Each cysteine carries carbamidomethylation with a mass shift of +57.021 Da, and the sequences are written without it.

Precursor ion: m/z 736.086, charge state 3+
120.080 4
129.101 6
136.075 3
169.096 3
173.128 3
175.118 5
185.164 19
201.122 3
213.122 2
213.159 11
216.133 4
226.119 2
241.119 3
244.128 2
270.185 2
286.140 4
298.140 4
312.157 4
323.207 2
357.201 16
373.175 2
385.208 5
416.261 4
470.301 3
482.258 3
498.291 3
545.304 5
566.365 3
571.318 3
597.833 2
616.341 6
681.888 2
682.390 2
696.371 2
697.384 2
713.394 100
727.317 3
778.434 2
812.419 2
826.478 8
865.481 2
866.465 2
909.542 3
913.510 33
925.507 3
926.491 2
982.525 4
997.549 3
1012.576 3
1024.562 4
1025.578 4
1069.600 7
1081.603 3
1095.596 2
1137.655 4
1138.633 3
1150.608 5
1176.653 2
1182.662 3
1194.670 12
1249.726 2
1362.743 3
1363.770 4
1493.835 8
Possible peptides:
* VLGDLSKPVDLGVSLPAELQR: very high, 99%
Mods: none
Molecular formula: C98H168N26O31
Bond coverage: 15 of 20
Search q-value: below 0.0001
Source protein: Uncharacterized protein (TGME49_258090, S8GBZ2)
Residues: 107-127
Neutral mass: 2205.236 Da
Order not fixed by the main ion series: V1-L2, S6-V9, L19-Q20
Explained peaks: 175.118 -> y1, 416.261 -> y3, 545.304 -> y4, 616.341 -> y5, 713.394 -> y6, 357.201 -> y6++, 826.478 -> y7, 913.510 -> y8, 1012.576 -> y9, 1069.600 -> y10, 997.549 -> y19++, 213.159 -> b2, 270.185 -> b3, 385.208 -> b4, 498.291 -> b5, 909.542 -> b9, 1024.562 -> b10, 1137.655 -> b11, 1194.670 -> b12, 597.833 -> b12++, 696.371 -> y6-NH3, 1176.653 -> b12-H2O, 681.888 -> b14-H2O++, 185.164 -> a2, 470.301 -> a5, 169.096 -> internal-PA, 173.128 -> internal-LS-CO, 201.122 -> internal-LS, 216.133 -> internal-SK, 226.119 -> internal-GVS-H2O, 244.128 -> internal-GVS, 286.140 -> internal-LGD, 298.140 -> internal-PAE, 312.157 -> internal-PVD, 482.258 -> internal-PVDLG, 682.390 -> b14-H2O++ isotope

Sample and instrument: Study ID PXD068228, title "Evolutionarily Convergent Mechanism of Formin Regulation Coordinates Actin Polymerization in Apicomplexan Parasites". The sample was sourced from Toxoplasma gondii ME49. Sample details: strain: ME49; extract: in-gel tryptic digest. Cleavage enzyme: trypsin. Spectra from Orbitrap Eclipse.